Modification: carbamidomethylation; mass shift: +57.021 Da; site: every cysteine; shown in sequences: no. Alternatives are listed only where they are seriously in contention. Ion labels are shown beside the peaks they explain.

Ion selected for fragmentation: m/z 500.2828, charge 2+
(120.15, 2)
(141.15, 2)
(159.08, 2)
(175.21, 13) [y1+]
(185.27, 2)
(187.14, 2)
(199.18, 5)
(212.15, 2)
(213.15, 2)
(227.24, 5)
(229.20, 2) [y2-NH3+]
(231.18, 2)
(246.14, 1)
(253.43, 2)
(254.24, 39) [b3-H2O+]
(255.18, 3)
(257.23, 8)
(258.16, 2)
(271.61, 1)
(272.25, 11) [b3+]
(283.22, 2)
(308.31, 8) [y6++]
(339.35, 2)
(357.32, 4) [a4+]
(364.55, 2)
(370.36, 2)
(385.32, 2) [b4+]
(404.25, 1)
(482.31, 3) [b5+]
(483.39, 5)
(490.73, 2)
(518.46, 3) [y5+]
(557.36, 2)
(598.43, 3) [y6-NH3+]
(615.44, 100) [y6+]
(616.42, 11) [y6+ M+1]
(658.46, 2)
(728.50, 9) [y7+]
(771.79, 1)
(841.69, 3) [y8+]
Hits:
1. GTLIPNASAR, probability 0.99
Modifications: none
Formula: C42H74N14O14
Precursor error: +0.2 ppm
Intensity explained: 77%
Bond coverage: 5 of 9
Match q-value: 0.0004
From protein: Probable ABC transporter-binding protein DR_1571 (DR_1571, Q9RU24)
Taxon: Deinococcus radiodurans
Measured neutral mass: 998.551 Da
Order taken from the database: G1-T2, N6-A9

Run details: Proteins were digested with trypsin. Fragmentation = HCD. Fragment masses are of low resolution, good to about 0.5 m/z.